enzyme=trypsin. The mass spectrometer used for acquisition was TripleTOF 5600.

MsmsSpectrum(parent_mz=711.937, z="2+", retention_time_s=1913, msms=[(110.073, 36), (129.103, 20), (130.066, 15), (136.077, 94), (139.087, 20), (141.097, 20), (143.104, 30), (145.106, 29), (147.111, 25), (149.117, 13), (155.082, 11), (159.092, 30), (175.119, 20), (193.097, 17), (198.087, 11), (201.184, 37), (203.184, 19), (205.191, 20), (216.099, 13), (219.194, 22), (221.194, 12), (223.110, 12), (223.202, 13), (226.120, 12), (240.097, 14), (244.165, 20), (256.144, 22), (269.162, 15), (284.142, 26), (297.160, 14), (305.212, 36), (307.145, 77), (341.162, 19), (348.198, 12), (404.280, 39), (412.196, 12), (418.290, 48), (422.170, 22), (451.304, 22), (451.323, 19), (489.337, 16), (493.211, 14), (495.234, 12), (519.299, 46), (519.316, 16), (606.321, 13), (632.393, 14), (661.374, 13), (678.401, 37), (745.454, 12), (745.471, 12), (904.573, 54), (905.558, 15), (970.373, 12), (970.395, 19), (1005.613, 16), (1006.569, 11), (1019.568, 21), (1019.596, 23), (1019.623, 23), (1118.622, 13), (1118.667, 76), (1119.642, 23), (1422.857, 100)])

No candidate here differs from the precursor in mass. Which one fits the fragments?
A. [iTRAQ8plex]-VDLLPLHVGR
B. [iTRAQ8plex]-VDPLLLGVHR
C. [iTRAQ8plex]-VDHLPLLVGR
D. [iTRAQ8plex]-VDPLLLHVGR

A fits best.

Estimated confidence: 0.99
Marked peaks: 110.07 immonium H, 175.12 y1+, 305.21 whole tag, 404.28 b1+, 519.32 b2+, 632.39 b3+, 661.37 y6-NH3+, 678.40 y6+, 745.47 b4+, 904.57 y8+, 1019.60 y9+